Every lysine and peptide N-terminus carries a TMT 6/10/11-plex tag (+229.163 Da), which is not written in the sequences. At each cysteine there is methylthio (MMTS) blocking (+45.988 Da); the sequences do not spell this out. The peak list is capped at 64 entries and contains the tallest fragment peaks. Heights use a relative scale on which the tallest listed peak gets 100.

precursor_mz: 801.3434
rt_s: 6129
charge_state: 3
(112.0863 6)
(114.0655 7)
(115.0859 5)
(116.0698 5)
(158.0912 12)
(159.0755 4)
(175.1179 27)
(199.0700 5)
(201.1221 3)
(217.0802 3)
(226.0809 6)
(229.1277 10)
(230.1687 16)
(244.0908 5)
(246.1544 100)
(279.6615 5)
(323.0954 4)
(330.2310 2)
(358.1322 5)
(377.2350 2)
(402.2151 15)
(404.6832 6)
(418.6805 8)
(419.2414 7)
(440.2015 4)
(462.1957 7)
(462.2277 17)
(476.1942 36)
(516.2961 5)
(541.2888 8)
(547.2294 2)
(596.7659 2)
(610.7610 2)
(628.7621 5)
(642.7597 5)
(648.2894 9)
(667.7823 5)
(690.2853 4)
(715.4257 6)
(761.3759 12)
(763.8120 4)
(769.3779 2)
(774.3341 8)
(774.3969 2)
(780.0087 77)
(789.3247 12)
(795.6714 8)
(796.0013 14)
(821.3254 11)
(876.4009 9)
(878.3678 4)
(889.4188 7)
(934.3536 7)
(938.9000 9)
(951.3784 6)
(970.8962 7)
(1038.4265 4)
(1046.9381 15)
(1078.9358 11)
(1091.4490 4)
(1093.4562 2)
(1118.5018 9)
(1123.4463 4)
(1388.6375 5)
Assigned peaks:
immonium R-NH3	112.0863
y_1-NH3	158.0912
y_1	175.1179
internal-DT-H2O	199.0700
internal-DT	217.0802
y_2-NH3	229.1277
cleaved tag	230.1687
internal-QD	244.0908
y_2	246.1544
b_3²⁺	279.6615
internal-NQD	358.1322
b_2	402.2151
b_5²⁺	418.6805
y_4	462.2277
b_6²⁺	476.1942
b_3-NH3	541.2888
b_9²⁺	642.7597
y_6	648.2894
b_4-NH3	690.2853
y_7	761.3759
b_11²⁺	763.8120
parent-CH4SO³⁺	780.0087
parent-NH3³⁺	795.6714
parent-NH3³⁺ 13C	796.0013
b_12²⁺	821.3254
y_8	876.4009
b_6-NH3	934.3536
b_6	951.3784
b_15²⁺	970.8962
b_17²⁺	1078.9358
y_10	1118.5018
Putative peptide: GDRCEDM[Oxidation]SVNQDLADTDAR (99%)
Modifications: oxidation on M7 | Precursor mass error: -2.6 ppm | Matched intensity: 73% | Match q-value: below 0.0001 | Protein: Annexin A1 (Anxa1, P07150) | Measured neutral mass: 2401.008 Da | Order not fixed by the main ion series: G1-D2, C4-E5, M7-V9, N10-Q11, A14-D15, T16-D17

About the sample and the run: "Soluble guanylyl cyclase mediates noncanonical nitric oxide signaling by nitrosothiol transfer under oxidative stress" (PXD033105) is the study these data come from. The study's record names Mus musculus and Rattus norvegicus. Peptides were generated by digestion with trypsin. Instrument used: Q Exactive HF.